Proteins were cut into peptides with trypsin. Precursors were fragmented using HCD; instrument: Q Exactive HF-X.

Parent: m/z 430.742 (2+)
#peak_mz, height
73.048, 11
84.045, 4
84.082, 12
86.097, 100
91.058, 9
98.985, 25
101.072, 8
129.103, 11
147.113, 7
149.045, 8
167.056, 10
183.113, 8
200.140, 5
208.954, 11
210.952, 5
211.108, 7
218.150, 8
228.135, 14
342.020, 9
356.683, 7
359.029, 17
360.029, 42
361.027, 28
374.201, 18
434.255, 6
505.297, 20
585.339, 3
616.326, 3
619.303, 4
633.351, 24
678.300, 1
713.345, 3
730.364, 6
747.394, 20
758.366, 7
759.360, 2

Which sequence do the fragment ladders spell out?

Precursor record: m/z 430.742 | charge 2+ | neutral mass 859.469 Da.

y fragments, read from the C-terminus, starting with one water and one proton (19.018):
y1 147.113: +128.095 = K
y3 434.255: +287.142 = a gap that could be M + R, or T + W
y4 505.297: +71.042 = A
y5 633.351: +128.054 = Q
y6 747.394: +114.043 = N
The gap from the last y ion to the whole peptide (MH+) is 113.08, which corresponds to L/I

Putting the steps together: LNQA{287.142}K. This is not a full sequence. Any L could be I.

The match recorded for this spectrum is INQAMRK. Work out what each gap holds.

The gap of 287.142 is MR, calculated 287.142.
Its calculated mass is 859.470 Da, and the precursor gives 859.469.

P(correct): 0.99
Ions assigned: [(84.045, "Imm-Q-NH3"), (84.082, "Imm-K-NH3"), (86.097, "Imm-L/I"), (101.072, "Imm-Q"), (129.103, "y(1)-H2O"), (147.113, "y(1)"), (200.140, "a(2)"), (211.108, "b(2)-NH3"), (228.135, "b(2)"), (374.201, "y(6)(2+)"), (434.255, "y(3)"), (505.297, "y(4)"), (616.326, "y(5)-NH3"), (633.351, "y(5)"), (730.364, "y(6)-NH3"), (747.394, "y(6)")]